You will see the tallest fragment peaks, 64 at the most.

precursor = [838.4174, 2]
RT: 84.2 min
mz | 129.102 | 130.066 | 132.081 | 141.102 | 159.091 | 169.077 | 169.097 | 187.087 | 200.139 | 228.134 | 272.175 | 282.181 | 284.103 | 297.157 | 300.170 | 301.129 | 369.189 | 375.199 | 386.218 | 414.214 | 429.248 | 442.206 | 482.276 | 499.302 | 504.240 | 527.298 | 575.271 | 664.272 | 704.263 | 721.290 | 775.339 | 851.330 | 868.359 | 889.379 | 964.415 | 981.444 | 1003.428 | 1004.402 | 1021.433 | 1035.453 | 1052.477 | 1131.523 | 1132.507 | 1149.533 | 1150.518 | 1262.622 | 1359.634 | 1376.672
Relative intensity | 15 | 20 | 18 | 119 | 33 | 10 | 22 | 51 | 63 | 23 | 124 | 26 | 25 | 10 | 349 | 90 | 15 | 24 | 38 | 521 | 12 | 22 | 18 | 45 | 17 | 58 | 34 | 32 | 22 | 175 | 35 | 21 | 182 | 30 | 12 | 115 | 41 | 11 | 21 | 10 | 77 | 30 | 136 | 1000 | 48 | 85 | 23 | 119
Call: LWNLPALFGC[Carbamidomethyl]ENNK
Match probability: 99%
Next best: none in contention
Modifications: carbamidomethylation on C10
Chemical formula: C76H114N20O21S
Calculated mass: 1674.8188 Da
Precursor error: +0.9 ppm
Explained intensity: 91%
Organism: Sordaria macrospora
Neutral mass: 1674.820 Da
Residues whose order the peaks leave open: L1-W2, N12-K14
Annotation: 375.199 y3; 504.240 y4; 664.272 y5; 721.290 y6; 868.359 y7; 981.444 y8; 1052.477 y9; 1149.533 y10; 575.271 y10²⁺; 1262.622 y11; 1376.672 y12; 300.170 b2; 414.214 b3; 527.298 b4; 129.102 y1-H2O; 704.263 y6-NH3; 851.330 y7-NH3; 964.415 y8-NH3; 1035.453 y9-NH3; 1131.523 y10-H2O; 1132.507 y10-NH3; 1359.634 y12-NH3; 272.175 a2; 386.218 a3; 499.302 a4; 141.102 int PA-CO; 169.097 int PA; 200.139 int NL-CO; 228.134 int NL; 282.181 int LPA; 301.129 int WN; 429.248 int PALF; 159.091 W immonium

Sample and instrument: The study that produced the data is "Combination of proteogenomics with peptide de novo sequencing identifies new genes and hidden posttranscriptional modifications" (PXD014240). Sample origin: Sordaria macrospora. Experimental condition: strain: R19027 (wild type); genotype: wild type; genome: PRJNA391581; material: mycelium; time: 7 days; medium: BMM liquid medium; method: trypsin digestion, pH 8. Cleaved with trypsin.